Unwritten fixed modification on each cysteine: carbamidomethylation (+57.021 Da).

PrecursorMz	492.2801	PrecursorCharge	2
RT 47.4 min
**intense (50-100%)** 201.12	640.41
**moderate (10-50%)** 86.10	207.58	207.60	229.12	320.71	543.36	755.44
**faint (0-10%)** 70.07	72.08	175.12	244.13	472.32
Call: DIDPAALLR
How sure: near certain
Formula: C43H74N12O14
Matched intensity: 89%
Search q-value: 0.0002
Protein's organism: Amycolatopsis mediterranei
Measured neutral mass: 982.546 Da
Assignments: [(70.07, "imm P"), (86.10, "imm L/I"), (175.12, "y1"), (201.12, "a2"), (229.12, "b2"), (320.71, "y6 2+"), (472.32, "y4"), (543.36, "y5"), (640.41, "y6"), (755.44, "y7")]

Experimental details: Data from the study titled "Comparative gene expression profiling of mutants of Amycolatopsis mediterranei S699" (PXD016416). Organism: Amycolatopsis mediterranei S699. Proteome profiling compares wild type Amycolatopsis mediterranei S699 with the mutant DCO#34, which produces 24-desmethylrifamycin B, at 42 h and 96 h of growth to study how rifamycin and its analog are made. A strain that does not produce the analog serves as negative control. Sample conditions: material: cells. Protease: trypsin. Analysis was carried out on Q Exactive.